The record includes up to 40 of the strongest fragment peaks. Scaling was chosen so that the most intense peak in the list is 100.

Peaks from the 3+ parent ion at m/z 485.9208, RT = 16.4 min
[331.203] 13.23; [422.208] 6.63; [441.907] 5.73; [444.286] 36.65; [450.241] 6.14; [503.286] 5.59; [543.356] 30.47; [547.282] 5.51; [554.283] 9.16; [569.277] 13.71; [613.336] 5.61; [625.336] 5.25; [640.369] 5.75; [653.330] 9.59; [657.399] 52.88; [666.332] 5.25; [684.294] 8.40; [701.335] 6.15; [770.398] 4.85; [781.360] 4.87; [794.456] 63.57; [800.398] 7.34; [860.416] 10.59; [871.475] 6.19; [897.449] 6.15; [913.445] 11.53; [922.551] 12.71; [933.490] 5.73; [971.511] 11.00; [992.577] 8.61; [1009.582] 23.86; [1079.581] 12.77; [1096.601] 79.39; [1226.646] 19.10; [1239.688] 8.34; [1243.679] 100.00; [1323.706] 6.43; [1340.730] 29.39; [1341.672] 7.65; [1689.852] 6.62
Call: DPFSSKHNVIVGR
Certainty: near certain, 99%
Mods: none; Molecular formula: C64H102N20O19; Calculated monoisotopic mass: 1454.7630 Da; Precursor error: -15.4 ppm; Matched intensity: 64%; Bonds covered: 9 of 12; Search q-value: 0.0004; Observed mass: 1454.741 Da; Order taken from the database: F3-S4, V11-R13
Peaks accounted for:
[331.203] 13.23 = y(3); [422.208] 6.63 = ?; [441.907] 5.73 = ?; [444.286] 36.65 = y(4); [450.241] 6.14 = ?; [503.286] 5.59 = ?; [543.356] 30.47 = y(5); [547.282] 5.51 = int PFSSK; [554.283] 9.16 = b(10)-H2O++; [569.277] 13.71 = ?; [613.336] 5.61 = y(11)-H2O++; [625.336] 5.25 = ?; [640.369] 5.75 = y(6)-NH3; [653.330] 9.59 = ?; [657.399] 52.88 = y(6); [666.332] 5.25 = ?; [684.294] 8.40 = ?; [701.335] 6.15 = ?; [770.398] 4.85 = ?; [781.360] 4.87 = b(7)-H2O; [794.456] 63.57 = y(7); [800.398] 7.34 = ?; [860.416] 10.59 = ?; [871.475] 6.19 = ?; [897.449] 6.15 = ?; [913.445] 11.53 = ?; [922.551] 12.71 = y(8); [933.490] 5.73 = ?; [971.511] 11.00 = ?; [992.577] 8.61 = ?; [1009.582] 23.86 = y(9); [1079.581] 12.77 = y(10)-NH3; [1096.601] 79.39 = ?; [1226.646] 19.10 = y(11)-NH3; [1239.688] 8.34 = ?; [1243.679] 100.00 = y(11); [1323.706] 6.43 = y(12)-NH3; [1340.730] 29.39 = y(12); [1341.672] 7.65 = ?; [1689.852] 6.62 = ?

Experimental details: The material is from Homo sapiens. Conditions of this sample: material: pleural effusion cells; clinical group: epithelioid malignant pleural mesothelioma; extract: HLA class I peptides (W6/32 immunoprecipitation). The peptides went into the measurement without being digested by a protease. The peptides were measured on Bruker Daltonics timsTOF series.